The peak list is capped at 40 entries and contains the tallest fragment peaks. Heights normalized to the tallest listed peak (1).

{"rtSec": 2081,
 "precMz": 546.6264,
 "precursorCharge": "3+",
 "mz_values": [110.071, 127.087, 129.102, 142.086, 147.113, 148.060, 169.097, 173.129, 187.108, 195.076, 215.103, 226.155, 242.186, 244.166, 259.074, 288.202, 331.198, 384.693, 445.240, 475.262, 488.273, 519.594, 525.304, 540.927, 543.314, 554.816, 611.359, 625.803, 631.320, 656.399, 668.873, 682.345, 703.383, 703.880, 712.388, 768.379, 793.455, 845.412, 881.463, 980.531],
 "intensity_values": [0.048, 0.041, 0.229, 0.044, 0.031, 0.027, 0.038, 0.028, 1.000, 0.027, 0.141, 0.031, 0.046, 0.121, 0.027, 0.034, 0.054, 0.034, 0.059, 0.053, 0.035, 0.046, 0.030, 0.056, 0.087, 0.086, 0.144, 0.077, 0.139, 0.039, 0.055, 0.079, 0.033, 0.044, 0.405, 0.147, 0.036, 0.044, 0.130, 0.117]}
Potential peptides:
1) DVSDLKVIHWNSPK [secure, 99%]
Elemental formula: C74H116N20O22
Calculated monoisotopic mass: 1636.8573 Da
Precursor mass error: +0.0 ppm
Bond coverage: 12 of 13
Order not shown by the fragments: D1-V2
Annotation: 110.07 imm H | 129.10 y1-H2O+ | 147.11 y1+ | 187.11 a2+ | 215.10 b2+ | 226.16 y2-H2O+ | 242.19 internal LK | 244.17 y2+ | 331.20 y3+ | 384.69 y6++ | 445.24 y4+ | 475.26 y12+++ | 554.82 y9++ | 611.36 y10++ | 631.32 y5+ | 668.87 y11++ | 703.38 y12-H2O++ | 703.88 y12-NH3++ | 712.39 y12++ | 768.38 y6+ | 881.46 y7+ | 980.53 y8+

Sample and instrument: The sample: run type: standard. Fragmentation mode: HCD. The sample consists of synthetic peptides.